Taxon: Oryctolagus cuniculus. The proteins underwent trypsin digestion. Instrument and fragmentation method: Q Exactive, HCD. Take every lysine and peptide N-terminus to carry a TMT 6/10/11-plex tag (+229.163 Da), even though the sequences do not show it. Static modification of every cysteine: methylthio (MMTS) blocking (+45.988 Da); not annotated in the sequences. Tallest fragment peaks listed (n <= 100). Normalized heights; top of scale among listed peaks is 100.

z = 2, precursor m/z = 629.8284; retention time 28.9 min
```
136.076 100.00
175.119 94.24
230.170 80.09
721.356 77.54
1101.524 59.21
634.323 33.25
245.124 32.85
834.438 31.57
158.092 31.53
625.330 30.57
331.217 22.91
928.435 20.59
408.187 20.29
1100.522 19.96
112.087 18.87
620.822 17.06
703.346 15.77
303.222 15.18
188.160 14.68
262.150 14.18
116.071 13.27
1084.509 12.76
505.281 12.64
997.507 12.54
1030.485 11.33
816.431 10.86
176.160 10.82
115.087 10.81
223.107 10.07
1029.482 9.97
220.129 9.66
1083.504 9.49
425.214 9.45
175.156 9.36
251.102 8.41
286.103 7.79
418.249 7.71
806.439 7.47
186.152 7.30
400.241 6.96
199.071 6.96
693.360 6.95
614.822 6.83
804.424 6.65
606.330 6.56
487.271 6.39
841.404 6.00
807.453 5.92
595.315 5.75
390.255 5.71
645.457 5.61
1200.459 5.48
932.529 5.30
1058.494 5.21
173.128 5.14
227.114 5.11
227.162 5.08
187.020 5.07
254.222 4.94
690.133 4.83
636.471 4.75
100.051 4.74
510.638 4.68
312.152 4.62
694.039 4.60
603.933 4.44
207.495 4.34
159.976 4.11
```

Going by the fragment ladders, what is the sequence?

Converting the precursor at m/z 629.8284 (2+) to neutral mass gives 1257.642 Da.

Stepping through the y ions from the C-terminus, beginning from water plus a proton (19.018):
y1 175.119: +156.101 = R
y2 262.150: +87.031 = S
y3 425.214: +163.064 = Y
y5 625.330: +200.116 = tentatively L/I + S, or T + V, order unknown
y7 841.404: +216.074 = tentatively D + T, or E + S, order unknown
y8 928.435: +87.031 = S
MH+ exceeds the last y ion by 330.21, corresponding to T with the terminal +229.16

b ladder (N-terminus first), start = proton (1.007):
b1 331.217: +330.210 = T with the terminal +229.16
b2 418.249: +87.032 = S
b3 505.281: +87.032 = S
b4 634.323: +129.042 = E
b5 721.356: +87.033 = S
b6 834.438: +113.082 = L/I
b7 997.507: +163.069 = Y
The gap from the last b ion to the whole peptide (MH+, less water) is 243.13, which corresponds to tentatively R + S, order unknown

TSSESIYSR, calculated mass 1257.640 Da, is the peptide that was matched. The steps do not tell L from I, so the letters chosen there are not shown by the ladders.

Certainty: secure, 99%
Marked peaks: 175.12 is y(1) | 262.15 is y(2) | 425.21 is y(3) | 625.33 is y(5) | 841.40 is y(7) | 928.44 is y(8) | 331.22 is b(1) | 418.25 is b(2) | 505.28 is b(3) | 634.32 is b(4) | 721.36 is b(5) | 834.44 is b(6) | 997.51 is b(7) | 158.09 is y(1)-NH3 | 245.12 is y(2)-NH3 | 408.19 is y(3)-NH3 | 400.24 is b(2)-H2O | 487.27 is b(3)-H2O | 703.35 is b(5)-H2O | 816.43 is b(6)-H2O | 303.22 is a(1) | 390.26 is a(2) | 606.33 is a(4) | 693.36 is a(5) | 806.44 is a(6) | 620.82 is p-H2O²⁺ | 223.11 is int YS-CO | 251.10 is int YS | 112.09 is immonium R-NH3 | 136.08 is immonium Y | 230.17 is cleaved tag